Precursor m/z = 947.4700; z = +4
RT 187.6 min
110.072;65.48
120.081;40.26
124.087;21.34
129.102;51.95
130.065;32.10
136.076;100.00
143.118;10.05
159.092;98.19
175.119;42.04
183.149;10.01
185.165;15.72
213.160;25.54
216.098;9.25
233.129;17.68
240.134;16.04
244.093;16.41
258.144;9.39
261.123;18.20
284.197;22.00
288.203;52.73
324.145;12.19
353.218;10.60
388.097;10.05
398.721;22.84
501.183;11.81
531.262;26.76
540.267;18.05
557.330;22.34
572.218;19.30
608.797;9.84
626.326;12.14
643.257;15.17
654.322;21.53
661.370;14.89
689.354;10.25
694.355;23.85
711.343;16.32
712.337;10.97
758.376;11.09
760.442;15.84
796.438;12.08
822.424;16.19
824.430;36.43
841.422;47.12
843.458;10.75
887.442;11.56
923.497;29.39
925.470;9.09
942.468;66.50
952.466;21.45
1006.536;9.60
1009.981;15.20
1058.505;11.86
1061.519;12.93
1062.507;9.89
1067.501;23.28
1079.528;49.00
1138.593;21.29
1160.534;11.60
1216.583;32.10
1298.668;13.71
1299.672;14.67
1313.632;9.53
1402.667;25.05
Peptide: TLKYPIEHGIVTNWDDMEKIWHHTFYNELR picked at isotope +1
P(correct): 0.85
Mods: none
Intensity explained: 63%
Stretches of unproven order: T1-N13, M17-E18, Y26-E28
Peak annotations: 110.072 = imm(H) | 120.081 = imm(F) | 136.076 = imm(Y) | 159.092 = imm(W) | 175.119 = y1 | 185.165 = internal IV-28 | 213.160 = internal IV | 216.098 = internal TN | 233.129 = internal YP-28 | 240.134 = internal EK-18 | 244.093 = internal NE | 258.144 = internal EK | 261.123 = internal YP | 288.203 = y2 | 324.145 = internal WH | 531.262 = y8-18^2 | 540.267 = y8^2 | 608.797 = y9^2 | 694.355 = y5 | 758.376 = y11^2 | 822.424 = y12^2 | 841.422 = y6 | 942.468 = y7 | 952.466 = y14^2 | 1009.981 = y15^2 | 1061.519 = y8-18 | 1062.507 = y8-17 | 1067.501 = y16^2 | 1079.528 = y8 | 1160.534 = y17^2 | 1216.583 = y9 | 1402.667 = y10

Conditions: In terms of species, the sample is from Homo sapiens. Conditions of this sample: material: peripheral blood mononuclear cells; treatment: inflammatory stimulation; extract: nuclear proteins; method: Q Exactive LC-MS/MS. Ion dissociation was performed by HCD.